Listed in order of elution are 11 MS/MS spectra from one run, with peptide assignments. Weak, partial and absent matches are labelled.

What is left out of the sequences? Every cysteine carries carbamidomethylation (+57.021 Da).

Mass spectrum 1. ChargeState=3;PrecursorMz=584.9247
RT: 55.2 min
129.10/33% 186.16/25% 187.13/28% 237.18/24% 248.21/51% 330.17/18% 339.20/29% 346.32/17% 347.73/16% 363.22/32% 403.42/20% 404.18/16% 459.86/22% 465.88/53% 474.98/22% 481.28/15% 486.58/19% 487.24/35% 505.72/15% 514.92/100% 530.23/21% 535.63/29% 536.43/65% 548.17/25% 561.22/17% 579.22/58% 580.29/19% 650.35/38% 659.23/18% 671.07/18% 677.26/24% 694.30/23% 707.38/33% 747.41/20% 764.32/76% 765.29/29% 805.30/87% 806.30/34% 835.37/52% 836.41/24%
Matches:
#1 VHS[Phospho]GSEQLANASEDTK (high)
#2 VHSGS[Phospho]EQLANASEDTK (very low)
Elemental formula: C67H110N21O32P
Organism: Saccharomyces cerevisiae
Explained peaks (top candidate): 129.10 (y1-H2O); 237.18 (b2); 248.21 (y2); 339.20 (b6(2+)); 363.22 (y3); 403.42 (b7(2+)); 459.86 (b8(2+)); 474.98 (y9(2+)); 548.17 (b5); 561.22 (y5-H2O); 650.35 (y6); 659.23 (b6-H2O); 677.26 (b6); 707.38 (b7-H3PO4); 747.41 (y7-NH3); 764.32 (y7); 765.29 (y7 M+1); 805.30 (b7); 806.30 (b7 M+1); 835.37 (y8); 836.41 (y8 M+1)

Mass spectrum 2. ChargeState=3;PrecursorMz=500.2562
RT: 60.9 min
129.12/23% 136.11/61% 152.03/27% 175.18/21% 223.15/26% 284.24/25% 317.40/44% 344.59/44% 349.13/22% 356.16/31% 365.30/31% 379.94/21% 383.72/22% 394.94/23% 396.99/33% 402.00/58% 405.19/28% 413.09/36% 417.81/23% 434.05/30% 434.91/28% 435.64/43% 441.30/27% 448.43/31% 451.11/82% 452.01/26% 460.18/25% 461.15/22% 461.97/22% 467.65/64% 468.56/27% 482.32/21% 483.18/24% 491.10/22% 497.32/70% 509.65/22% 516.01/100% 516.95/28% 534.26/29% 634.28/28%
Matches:
#1 TS[Phospho]SIPADIHPKPR (low)
#2 T[Phospho]SSIPADIHPKPR (very low)
#3 TSS[Phospho]IPADIHPKPR (very low)
Organism: Saccharomyces cerevisiae
Explained peaks (top candidate): 175.18 (y1); 344.59 (y9(3+)); 356.16 (b3); 467.65 (precursor-H3PO4(3+)); 497.32 (y4); 516.01 (y9(2+)); 634.28 (y5)

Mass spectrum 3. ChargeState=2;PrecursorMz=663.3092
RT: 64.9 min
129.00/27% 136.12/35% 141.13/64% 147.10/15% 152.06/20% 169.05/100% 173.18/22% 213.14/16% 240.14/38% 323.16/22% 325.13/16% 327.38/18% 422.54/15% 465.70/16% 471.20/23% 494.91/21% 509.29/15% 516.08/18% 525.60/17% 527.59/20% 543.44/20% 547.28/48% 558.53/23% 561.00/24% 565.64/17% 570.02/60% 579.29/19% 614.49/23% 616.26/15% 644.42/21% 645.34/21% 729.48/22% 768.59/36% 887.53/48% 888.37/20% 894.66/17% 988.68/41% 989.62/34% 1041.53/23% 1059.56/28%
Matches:
#1 APATGTIS[Phospho]PDSTK (very high)
Elemental formula: C52H89N14O24P
Organism: Saccharomyces cerevisiae
Explained peaks: 129.00 (y1-H2O); 141.13 (a2); 147.10 (y1); 169.05 (b2); 240.14 (b3); 323.16 (b4-H2O); 494.91 (y10-H3PO4(2+)); 547.28 (y5); 579.29 (y11(2+) or y12-H3PO4(2+)); 614.49 (precursor-H3PO4(2+)); 616.26 (y6-H3PO4); 729.48 (y7-H3PO4); 887.53 (y9-H3PO4); 888.37 (y9-H3PO4 M+1); 988.68 (y10-H3PO4); 1059.56 (y11-H3PO4)

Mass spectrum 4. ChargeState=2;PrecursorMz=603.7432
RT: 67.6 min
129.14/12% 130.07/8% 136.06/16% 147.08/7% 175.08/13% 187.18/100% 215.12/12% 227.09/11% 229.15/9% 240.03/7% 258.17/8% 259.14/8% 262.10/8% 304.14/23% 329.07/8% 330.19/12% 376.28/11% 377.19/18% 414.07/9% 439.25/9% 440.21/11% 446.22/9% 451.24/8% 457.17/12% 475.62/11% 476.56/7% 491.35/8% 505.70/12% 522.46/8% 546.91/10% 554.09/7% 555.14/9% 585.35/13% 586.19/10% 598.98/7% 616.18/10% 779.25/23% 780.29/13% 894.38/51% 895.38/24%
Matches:
#1 TLDYS[Phospho]QDER (very high)
Elemental formula: C46H72N13O23P
Organism: Saccharomyces cerevisiae
Explained peaks: 136.06 (imm Y); 175.08 (y1); 187.18 (a2); 215.12 (b2); 304.14 (y2); 330.19 (b3); 439.25 (y6(2+)); 616.18 (y5-H3PO4); 779.25 (y6-H3PO4); 780.29 (y6-H3PO4 M+1); 894.38 (y7-H3PO4); 895.38 (y7-H3PO4 M+1)

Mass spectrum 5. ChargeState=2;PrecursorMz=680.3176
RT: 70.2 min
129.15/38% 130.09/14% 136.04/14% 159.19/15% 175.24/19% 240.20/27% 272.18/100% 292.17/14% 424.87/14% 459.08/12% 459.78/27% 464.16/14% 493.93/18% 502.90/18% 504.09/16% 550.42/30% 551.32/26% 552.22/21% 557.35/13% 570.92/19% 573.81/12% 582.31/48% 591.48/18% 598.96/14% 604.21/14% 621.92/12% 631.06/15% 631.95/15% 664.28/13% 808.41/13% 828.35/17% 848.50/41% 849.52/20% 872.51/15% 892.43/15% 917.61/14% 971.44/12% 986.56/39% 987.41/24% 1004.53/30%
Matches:
#1 ASVSS[Phospho]PSISTTSR (high)
Elemental formula: C51H91N16O25P
Organism: Saccharomyces cerevisiae
Explained peaks: 159.19 (b2); 175.24 (y1); 240.20 (b3-H2O); 424.87 (y8(2+)); 464.16 (y4); 502.90 (y10-H3PO4(2+)); 664.28 (y6); 848.50 (y8); 849.52 (y8 M+1); 917.61 (y9-H3PO4); 1004.53 (y10-H3PO4)

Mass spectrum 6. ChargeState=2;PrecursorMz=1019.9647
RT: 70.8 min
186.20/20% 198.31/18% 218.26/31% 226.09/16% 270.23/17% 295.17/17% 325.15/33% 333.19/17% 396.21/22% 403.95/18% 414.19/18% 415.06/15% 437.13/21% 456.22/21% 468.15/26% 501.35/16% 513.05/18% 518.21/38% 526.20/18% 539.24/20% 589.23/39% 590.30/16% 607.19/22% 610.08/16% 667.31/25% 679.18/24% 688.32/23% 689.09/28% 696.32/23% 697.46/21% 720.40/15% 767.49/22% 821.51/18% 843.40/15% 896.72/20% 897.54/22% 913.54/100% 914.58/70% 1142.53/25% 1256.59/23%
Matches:
#1 TS[Phospho]VSEAQNTQPQVANADAK (low)
#2 TSVS[Phospho]EAQNTQPQVANADAK (very low)
#3 T[Phospho]SVSEAQNTQPQVANADAK (very low)
Organism: Saccharomyces cerevisiae
Explained peaks (top candidate): 218.26 (y2); 270.23 (b3-H3PO4); 333.19 (y3); 437.13 (b4-H2O); 518.21 (y5); 589.23 (y6); 590.30 (y6 M+1); 688.32 (y7); 913.54 (y9); 914.58 (y9 M+1); 1142.53 (y11); 1256.59 (y12)

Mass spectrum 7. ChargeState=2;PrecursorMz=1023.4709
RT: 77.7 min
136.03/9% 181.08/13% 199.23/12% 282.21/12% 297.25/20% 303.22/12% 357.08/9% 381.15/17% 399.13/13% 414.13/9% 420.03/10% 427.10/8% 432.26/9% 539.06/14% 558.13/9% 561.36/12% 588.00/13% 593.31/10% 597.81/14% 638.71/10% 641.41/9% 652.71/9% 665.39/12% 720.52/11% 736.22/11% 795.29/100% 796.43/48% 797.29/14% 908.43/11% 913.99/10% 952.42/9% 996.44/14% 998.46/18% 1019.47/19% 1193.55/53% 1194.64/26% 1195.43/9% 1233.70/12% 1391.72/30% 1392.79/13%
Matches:
#1 ESISGTPT[Phospho]PTSIPHEEQR (very low)
#2 ES[Phospho]ISGTPTPTSIPHEEQR (very low)
#3 ESIS[Phospho]GTPTPTSIPHEEQR (very low)
#4 ESISGT[Phospho]PTPTSIPHEEQR (very low)
Organism: Saccharomyces cerevisiae
Explained peaks (top candidate): 199.23 (b2-H2O); 303.22 (y2); 399.13 (b4-H2O); 414.13 (y3-H2O); 432.26 (y3); 561.36 (y4); 736.22 (y12(2+)); 795.29 (y6); 796.43 (y6 M+1); 908.43 (y7); 1193.55 (y10); 1194.64 (y10 M+1)

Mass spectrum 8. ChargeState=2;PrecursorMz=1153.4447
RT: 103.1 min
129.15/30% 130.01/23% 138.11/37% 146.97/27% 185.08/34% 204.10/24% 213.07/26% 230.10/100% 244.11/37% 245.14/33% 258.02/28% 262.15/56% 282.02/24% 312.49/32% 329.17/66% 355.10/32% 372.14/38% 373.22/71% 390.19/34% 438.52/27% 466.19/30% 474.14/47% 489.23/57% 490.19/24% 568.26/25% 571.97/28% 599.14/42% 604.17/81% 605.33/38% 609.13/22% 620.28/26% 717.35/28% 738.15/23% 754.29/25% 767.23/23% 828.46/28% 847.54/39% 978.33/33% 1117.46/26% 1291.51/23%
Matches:
#1 DNVGNS[Phospho]SDTEDMDEIDVQDK (low)
#2 DNVGNSS[Phospho]DTEDMDEIDVQDK (very low)
#3 DNVGNSSDT[Phospho]EDMDEIDVQDK (very low)
Organism: Saccharomyces cerevisiae
Explained peaks (top candidate): 129.15 (y1-H2O); 146.97 (y1); 213.07 (b2-NH3); 230.10 (b2); 244.11 (y2-H2O); 262.15 (y2); 329.17 (b3); 372.14 (y3-H2O); 390.19 (y3); 489.23 (y4); 490.19 (y4 M+1); 604.17 (y5 or y10(2+)); 717.35 (y6); 754.29 (b7); 828.46 (y7-H2O)

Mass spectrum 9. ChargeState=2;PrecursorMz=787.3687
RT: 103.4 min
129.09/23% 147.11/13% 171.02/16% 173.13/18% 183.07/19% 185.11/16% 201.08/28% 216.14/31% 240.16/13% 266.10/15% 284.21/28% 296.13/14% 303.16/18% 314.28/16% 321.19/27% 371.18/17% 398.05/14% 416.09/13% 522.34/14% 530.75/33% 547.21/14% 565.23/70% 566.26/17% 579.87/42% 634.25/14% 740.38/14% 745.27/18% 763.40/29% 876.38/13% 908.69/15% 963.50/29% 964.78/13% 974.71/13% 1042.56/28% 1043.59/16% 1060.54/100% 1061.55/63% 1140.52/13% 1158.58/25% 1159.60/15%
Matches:
#1 ISTNPSLES[Phospho]PFSSK (very high)
Elemental formula: C65H105N16O27P
Organism: Saccharomyces cerevisiae
Explained peaks: 129.09 (y1-H2O); 147.11 (y1); 173.13 (a2); 183.07 (b2-H2O); 201.08 (b2); 216.14 (y2-H2O); 284.21 (b3-H2O); 303.16 (y3-H2O); 321.19 (y3); 398.05 (b4-H2O); 416.09 (b4); 530.75 (y10-H3PO4(2+)); 547.21 (y5-H2O); 565.23 (y5); 566.26 (y5 M+1); 579.87 (y10(2+)); 634.25 (y6-H3PO4); 763.40 (y7-H3PO4); 876.38 (y8-H3PO4); 963.50 (y9-H3PO4); 1060.54 (y10-H3PO4); 1140.52 (y10-H2O); 1158.58 (y10); 1159.60 (y10 M+1)

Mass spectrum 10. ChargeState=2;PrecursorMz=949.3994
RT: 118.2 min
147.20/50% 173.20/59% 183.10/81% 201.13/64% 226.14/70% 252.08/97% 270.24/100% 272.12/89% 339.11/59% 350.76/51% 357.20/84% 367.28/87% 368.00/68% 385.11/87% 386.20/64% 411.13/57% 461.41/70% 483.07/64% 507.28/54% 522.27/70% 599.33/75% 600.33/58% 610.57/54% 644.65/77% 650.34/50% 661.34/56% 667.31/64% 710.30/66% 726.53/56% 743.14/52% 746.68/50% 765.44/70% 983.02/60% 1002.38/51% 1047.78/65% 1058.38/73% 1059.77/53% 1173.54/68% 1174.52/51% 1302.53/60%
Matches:
#1 ISS[Phospho]DIEDDFEQQYTK (moderate)
#2 IS[Phospho]SDIEDDFEQQYTK (very low)
Organism: Saccharomyces cerevisiae
Explained peaks (top candidate): 147.20 (y1); 173.20 (a2); 183.10 (b2-H2O); 201.13 (b2); 270.24 (b3-H3PO4); 368.00 (b3); 385.11 (b4-H3PO4); 411.13 (y3); 483.07 (b4); 667.31 (y5); 1058.38 (y8); 1173.54 (y9); 1174.52 (y9 M+1); 1302.53 (y10)

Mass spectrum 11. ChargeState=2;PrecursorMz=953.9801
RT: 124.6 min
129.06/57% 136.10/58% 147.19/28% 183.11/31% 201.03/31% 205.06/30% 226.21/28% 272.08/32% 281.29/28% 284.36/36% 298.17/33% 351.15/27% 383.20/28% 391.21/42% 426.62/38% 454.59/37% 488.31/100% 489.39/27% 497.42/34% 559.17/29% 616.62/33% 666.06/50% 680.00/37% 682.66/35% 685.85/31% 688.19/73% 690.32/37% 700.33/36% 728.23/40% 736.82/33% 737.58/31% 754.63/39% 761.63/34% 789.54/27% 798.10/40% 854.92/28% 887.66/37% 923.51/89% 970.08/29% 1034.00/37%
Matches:
#1 LSAYPPSTS[Phospho]PPLQPPFK (moderate)
#2 LSAYPPS[Phospho]TSPPLQPPFK (very low)
#3 LSAYPPST[Phospho]SPPLQPPFK (very low)
Organism: Saccharomyces cerevisiae
Explained peaks (top candidate): 129.06 (y1-H2O); 136.10 (imm Y); 147.19 (y1); 183.11 (b2-H2O); 201.03 (b2); 272.08 (b3); 391.21 (y3); 488.31 (y4); 489.39 (y4 M+1); 736.82 (y13(2+)); 923.51 (y8)

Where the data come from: The biological source of the sample is Saccharomyces cerevisiae. Proteins reduced/alkylated (TCEP, iodoacetamide), digested with LysC then trypsin, C18 desalted, phosphopeptides enriched with Ti(IV)-IMAC (flow-through kept for total protein); label-free LC-MS/MS on Orbitrap Fusion Lumos. The peptides result from digestion with trypsin. Data acquired on Orbitrap Fusion Lumos. Fragment m/z values are accurate only to about 0.5.